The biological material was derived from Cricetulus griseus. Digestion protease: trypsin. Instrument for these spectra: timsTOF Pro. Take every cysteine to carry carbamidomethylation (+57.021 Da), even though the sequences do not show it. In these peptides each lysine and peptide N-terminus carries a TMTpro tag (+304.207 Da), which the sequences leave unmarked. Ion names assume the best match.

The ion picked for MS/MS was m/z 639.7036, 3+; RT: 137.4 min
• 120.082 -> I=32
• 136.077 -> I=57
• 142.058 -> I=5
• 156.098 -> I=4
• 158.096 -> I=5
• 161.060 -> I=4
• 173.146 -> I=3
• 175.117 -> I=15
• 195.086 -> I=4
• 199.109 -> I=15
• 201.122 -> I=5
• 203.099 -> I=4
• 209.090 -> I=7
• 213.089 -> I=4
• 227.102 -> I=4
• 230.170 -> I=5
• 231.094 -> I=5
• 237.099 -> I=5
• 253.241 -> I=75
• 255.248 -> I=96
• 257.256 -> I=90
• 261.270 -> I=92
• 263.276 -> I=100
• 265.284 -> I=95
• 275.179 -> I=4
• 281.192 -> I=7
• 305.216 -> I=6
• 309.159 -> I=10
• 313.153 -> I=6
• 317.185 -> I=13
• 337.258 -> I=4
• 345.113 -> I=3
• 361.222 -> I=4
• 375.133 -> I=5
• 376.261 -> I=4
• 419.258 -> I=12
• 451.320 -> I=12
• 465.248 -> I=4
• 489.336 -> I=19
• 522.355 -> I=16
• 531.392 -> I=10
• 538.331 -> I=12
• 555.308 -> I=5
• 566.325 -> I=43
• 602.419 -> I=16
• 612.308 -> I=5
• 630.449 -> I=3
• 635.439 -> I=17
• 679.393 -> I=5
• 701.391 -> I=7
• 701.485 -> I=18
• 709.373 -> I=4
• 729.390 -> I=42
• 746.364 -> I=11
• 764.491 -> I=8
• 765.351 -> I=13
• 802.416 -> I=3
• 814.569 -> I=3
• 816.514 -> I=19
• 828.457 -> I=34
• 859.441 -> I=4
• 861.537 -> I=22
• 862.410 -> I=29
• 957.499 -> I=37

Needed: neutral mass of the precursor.
1916.089 Da, where the mass equals 3 times (m/z − 1.00728).

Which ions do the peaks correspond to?
451.320 = y1; 522.355 = y2; 635.439 = y3; 764.491 = y4; 861.537 = y5; 419.258 = b1; 566.325 = b2; 729.390 = b3; 828.457 = b4; 957.499 = b5; 538.331 = a2; 701.391 = a3; 120.082 = F immonium; 136.077 = Y immonium; 305.216 = tag ion

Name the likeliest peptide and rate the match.
#1 NFYVEVPELAK (99%)
Probable second peptide in the scan: AILVDLEPGTMDSVR, charge 3, m/z 640.68; its peaks: 175.117 = y1; 361.222 = y3; 489.336 = b2; 602.419 = b3; 701.485 = b4; 765.351 = y7; 816.514 = b5; 862.410 = y8